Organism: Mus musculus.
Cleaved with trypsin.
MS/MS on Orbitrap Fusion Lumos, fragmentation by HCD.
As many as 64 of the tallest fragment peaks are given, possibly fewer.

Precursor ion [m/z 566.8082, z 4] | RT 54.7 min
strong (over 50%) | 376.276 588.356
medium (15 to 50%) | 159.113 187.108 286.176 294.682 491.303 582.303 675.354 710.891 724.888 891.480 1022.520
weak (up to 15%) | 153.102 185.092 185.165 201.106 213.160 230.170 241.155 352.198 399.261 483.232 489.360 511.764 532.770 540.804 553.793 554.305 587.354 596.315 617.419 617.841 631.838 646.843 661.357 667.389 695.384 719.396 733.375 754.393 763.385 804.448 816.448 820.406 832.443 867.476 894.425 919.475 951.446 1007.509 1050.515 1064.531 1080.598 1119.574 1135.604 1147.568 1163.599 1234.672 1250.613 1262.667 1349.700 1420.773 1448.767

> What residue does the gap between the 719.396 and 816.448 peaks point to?
The gap amounts to 97.052; the matching residue is proline (P) at residue mass 97.053.

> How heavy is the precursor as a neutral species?
2263.204 Da = 4 × (m/z − 1.00728).

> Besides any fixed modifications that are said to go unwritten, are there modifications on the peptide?
Yes, as follows: a TMT 6/10/11-plex tag on K19.

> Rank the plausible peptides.
SVVLMSHLGRPDGVPMPDK(+229.16)
Assignment confidence: almost certain, 99%

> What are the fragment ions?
{"a2": 159.113, "int(VL-CO)": 185.165, "b2": 187.108, "int(VL)": 213.160, "cleaved tag": 230.170, "b3": 286.176, "y3++": 294.682, "y1": 376.276, "b4": 399.261, "y2": 491.303, "b10++": 540.804, "y3": 588.356, "b12++": 646.843, "b13++": 675.354, "y4": 719.396, "b14++": 724.888, "b7": 754.393, "y5": 816.448, "b8": 867.476, "b10": 1080.598, "b13": 1349.700, "a14": 1420.773, "b14": 1448.767}

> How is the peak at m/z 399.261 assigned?
The ion b4 accounts for m/z 399.261: the first 4 residues (SVVL), charge 1+.

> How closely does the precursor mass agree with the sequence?
Calculation gives m/z 566.8078, hence an error of +0.8 ppm.

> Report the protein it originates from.
Phosphoglycerate kinase 1 (Pgk1, P09411), residues 57 to 75.

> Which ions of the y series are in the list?
y1, y2, y3, y4 and y5.